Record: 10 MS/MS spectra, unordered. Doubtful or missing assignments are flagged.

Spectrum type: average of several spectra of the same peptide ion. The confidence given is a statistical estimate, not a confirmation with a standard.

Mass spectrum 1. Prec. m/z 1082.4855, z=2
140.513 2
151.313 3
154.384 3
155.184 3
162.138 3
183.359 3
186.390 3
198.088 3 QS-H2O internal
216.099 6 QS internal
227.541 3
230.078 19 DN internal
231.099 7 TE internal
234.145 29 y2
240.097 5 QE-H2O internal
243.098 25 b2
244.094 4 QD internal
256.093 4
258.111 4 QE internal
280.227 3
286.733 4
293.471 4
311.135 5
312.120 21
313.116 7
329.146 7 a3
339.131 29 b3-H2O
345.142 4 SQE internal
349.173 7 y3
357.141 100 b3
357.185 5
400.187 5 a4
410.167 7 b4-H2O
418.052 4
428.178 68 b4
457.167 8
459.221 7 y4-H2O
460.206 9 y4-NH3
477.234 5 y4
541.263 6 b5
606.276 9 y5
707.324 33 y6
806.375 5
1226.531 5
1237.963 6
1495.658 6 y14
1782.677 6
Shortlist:
  V(fo)DNALQSGNSQESVTEQDSK (prob. 0.99)
Mods: formylation on V1; Residues the ladder does not order: V1-D2, S7-V14, S19-K20

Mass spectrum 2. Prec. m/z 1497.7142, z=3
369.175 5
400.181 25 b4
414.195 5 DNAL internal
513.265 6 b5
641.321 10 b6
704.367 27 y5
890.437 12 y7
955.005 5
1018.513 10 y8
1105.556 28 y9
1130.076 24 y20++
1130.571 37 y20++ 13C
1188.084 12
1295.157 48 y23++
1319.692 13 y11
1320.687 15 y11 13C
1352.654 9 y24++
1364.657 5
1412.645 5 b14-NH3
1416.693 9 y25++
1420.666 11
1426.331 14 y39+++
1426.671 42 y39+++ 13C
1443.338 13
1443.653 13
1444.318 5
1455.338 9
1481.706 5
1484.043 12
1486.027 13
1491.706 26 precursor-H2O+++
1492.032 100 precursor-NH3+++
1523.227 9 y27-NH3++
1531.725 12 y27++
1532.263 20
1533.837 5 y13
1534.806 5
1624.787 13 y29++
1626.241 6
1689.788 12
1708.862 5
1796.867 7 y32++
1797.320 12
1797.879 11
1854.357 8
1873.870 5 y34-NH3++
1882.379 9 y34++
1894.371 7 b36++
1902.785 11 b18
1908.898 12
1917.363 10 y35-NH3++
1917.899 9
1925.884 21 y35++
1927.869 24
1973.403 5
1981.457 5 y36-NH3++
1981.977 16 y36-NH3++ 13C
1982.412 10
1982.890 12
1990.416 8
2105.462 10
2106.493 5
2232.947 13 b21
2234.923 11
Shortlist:
  VDNALQSGNSQESVTEQDSKDSTYSLSSTLTLSKADYEKHK (prob. 0.90)
Mods: none; Residues the ladder does not order: V1-D2, N3-A4, G8-N9, S10-E12, S13-V14, T15-E16, S19-D21, S22-S28, T29-L30, T31-L32, A35-D36, Y37-K41

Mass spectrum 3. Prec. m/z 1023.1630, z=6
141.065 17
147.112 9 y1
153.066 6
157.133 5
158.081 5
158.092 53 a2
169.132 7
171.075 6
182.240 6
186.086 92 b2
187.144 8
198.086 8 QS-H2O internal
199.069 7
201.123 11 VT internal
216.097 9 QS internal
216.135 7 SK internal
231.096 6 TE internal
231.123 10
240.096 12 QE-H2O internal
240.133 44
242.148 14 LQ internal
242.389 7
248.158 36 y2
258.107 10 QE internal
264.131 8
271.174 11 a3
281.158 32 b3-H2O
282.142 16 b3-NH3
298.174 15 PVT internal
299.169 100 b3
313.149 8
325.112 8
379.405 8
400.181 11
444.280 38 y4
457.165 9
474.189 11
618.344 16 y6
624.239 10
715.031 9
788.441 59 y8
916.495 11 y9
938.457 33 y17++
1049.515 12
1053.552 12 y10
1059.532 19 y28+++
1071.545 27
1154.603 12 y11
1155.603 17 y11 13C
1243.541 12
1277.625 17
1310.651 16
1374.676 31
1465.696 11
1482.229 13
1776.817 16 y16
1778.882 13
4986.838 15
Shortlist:
  NALQSGNSQESVTEQDSKDSTYSLSSTLTLSKADYEKHKVYAC(cam)EVTHQGLSSPVTK (prob. 0.60)

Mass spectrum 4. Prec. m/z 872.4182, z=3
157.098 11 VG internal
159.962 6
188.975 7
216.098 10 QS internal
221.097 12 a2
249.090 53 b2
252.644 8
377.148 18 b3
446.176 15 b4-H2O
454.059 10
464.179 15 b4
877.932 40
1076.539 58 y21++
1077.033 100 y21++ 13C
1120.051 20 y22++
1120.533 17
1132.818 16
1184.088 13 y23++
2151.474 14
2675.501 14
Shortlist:
  M(ox)TQSPSTLSASVGDRVTITC(cam)SASSR (prob. 0.60)

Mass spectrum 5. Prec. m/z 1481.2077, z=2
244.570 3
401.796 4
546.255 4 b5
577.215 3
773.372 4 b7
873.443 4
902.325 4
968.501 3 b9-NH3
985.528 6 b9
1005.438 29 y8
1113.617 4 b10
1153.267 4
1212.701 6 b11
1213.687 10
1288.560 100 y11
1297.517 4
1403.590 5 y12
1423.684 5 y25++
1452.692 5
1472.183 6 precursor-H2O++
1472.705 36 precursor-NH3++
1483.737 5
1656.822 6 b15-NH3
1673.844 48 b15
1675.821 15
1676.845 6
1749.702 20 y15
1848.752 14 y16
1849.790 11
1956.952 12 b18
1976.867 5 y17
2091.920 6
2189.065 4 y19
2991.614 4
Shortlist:
  DTSKNQVVLKVTNMDPADTATYYC(cam)AR (prob. 0.90)
Mods: carbamidomethylation on C24; Residues the ladder does not order: T2-N5, Q6-V7, V8-L9, T12-M14, P16-D18, T19-R26

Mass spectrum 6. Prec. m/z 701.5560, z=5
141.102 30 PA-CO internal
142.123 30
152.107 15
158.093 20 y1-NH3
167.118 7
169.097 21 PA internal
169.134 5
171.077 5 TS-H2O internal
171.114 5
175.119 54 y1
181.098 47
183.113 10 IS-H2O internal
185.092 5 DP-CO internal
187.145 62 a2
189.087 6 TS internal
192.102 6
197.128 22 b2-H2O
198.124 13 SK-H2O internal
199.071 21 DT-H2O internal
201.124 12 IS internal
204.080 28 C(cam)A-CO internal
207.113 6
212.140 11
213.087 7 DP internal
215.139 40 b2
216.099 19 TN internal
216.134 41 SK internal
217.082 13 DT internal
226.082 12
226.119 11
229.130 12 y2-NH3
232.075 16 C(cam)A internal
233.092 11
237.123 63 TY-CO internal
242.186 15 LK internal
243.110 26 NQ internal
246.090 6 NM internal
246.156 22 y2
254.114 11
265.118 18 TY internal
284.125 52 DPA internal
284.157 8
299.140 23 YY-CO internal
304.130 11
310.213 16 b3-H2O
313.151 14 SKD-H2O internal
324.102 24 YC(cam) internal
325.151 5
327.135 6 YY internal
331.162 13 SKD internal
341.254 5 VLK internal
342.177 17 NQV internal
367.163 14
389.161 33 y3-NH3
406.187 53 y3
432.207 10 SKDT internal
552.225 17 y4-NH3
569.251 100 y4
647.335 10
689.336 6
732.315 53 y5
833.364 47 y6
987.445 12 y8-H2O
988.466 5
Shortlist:
  LTISKDTSKNQVVLKVTNMDPADTATYYC(cam)AR (prob. 0.60)

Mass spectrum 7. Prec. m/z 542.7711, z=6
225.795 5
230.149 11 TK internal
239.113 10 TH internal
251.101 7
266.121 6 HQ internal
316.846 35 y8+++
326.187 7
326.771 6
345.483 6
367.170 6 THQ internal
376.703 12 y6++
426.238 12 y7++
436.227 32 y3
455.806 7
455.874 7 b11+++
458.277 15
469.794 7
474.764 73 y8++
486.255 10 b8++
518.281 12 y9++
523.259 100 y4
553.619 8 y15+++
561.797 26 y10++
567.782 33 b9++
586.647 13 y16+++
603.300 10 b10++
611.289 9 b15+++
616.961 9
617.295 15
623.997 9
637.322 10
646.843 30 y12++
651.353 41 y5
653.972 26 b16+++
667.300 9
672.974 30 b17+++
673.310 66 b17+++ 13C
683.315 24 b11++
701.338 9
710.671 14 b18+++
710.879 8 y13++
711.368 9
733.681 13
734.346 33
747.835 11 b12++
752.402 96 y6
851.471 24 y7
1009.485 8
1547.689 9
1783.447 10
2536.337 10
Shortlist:
  ADYEKHKVYAC(cam)EVTHQGLSSPVTKSFNR (prob. 0.99)
Mods: carbamidomethylation on C11; Residues the ladder does not order: A1-V8, T14-H15, F26-R28

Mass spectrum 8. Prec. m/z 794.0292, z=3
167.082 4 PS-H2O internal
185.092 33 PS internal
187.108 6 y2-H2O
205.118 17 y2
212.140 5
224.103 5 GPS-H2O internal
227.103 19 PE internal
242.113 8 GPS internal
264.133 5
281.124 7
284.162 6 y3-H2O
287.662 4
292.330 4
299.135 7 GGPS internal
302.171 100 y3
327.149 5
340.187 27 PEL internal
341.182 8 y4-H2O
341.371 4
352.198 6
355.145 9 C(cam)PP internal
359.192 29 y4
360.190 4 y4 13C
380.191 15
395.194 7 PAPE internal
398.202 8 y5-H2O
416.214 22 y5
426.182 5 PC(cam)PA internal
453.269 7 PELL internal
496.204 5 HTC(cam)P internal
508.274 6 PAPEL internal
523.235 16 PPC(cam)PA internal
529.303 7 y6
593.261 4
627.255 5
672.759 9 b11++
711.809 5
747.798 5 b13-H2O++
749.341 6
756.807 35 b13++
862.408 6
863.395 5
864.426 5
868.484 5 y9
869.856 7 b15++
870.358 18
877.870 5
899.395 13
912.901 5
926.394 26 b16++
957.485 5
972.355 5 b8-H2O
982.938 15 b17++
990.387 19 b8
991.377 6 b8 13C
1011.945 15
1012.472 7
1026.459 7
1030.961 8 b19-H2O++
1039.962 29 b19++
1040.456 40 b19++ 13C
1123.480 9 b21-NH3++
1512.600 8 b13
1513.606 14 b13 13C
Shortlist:
  SC(cam)DKTHTC(cam)PPC(cam)PAPELLGGPSV (prob. 0.90)
Mods: carbamidomethylation on C2, carbamidomethylation on C8 and carbamidomethylation on C11; Residues the ladder does not order: S1-C8, P9-C11, P12-A13, P14-E15, S21-V22

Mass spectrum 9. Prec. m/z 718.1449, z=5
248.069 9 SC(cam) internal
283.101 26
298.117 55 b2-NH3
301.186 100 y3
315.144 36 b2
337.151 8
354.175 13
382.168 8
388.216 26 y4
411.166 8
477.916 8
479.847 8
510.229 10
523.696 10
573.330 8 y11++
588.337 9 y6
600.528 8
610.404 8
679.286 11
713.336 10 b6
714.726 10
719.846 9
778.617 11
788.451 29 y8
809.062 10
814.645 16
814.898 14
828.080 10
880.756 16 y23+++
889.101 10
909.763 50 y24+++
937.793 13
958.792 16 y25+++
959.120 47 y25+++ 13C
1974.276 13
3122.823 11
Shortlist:
  WQQGNVFSC(cam)SVM(ox)HEALHNHYTQKSLSLSPGK (prob. 0.50)
  WQQGNVFSC(cam)SVMHEALH(ox)NHYTQKSLSLSPGK (prob. 0.10)
  WQQGNVFSC(cam)SVMHEALHNH(ox)YTQKSLSLSPGK (prob. 0.10)
  WQQGNVFSC(cam)SVMH(ox)EALHNHYTQKSLSLSPGK (prob. 0.10)

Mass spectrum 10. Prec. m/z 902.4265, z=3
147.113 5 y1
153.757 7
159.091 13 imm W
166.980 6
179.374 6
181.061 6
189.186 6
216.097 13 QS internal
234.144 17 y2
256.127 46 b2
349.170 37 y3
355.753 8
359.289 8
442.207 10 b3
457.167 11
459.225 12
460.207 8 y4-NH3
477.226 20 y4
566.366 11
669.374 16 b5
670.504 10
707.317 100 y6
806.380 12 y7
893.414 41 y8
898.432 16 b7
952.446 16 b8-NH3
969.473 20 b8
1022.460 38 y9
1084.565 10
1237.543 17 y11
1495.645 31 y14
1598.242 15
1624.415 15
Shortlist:
  V(fo)QWKVDNALQSGNSQESVTEQDSK (prob. 0.99)
Mods: formylation on V1; Residues the ladder does not order: V1-Q2, K4-V5, D6-N7, L9-Q10, S11-N13, S14-Q15, T19-E20

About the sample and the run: The experiment used HCD for fragmentation.